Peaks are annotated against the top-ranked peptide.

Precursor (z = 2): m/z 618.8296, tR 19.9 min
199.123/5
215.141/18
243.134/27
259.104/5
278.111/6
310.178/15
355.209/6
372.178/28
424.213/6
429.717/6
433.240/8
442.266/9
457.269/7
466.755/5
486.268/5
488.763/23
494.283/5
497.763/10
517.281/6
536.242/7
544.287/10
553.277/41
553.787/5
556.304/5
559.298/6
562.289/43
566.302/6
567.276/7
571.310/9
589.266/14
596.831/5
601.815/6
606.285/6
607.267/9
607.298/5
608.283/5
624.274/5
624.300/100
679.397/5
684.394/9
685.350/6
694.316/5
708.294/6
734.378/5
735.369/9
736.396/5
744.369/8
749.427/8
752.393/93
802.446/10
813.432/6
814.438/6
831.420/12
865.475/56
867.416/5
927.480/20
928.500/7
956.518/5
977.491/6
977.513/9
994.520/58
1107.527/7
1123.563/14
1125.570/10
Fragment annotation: 310.178 y2 +YK; 424.213 y3 +N; 624.300 y5 +AE; 752.393 y6 +K; 865.475 y7 +I; 433.240 y7(2+); 994.520 y8 +E; 497.763 y8(2+); 1123.563 y9 +E; 562.289 y9(2+); 243.134 b2 +LE; 372.178 b3 +E; 684.394 b6 +IKA; 813.432 b7 +E; 927.480 b8 +N; 536.242 y4-NH3; 606.285 y5-H2O; 607.267 y5-NH3; 734.378 y6-H2O; 735.369 y6-NH3; 977.491 y8-NH3; 488.763 y8-H2O(2+); 553.277 y9-H2O(2+); 215.141 a2; 278.111 NY internal; 442.266 EIKA internal; 814.438 b7 M+1
Assignment: LEEIKAENYK - 99%
PTMs: none
Chemical formula: C55H89N13O19
Calculated mass: 1235.6398 Da
Mass error: +3.9 ppm
Bonds covered: 8 of 9
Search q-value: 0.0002
Measured neutral mass: 1235.645 Da
Residues the ladder does not order: Y9-K10

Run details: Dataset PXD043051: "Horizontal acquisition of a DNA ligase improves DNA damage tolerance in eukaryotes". The sample is from Adineta vaga. Sample conditions: material: whole animal soluble protein extract. Proteolysis was carried out with trypsin. These spectra were measured on timsTOF Pro.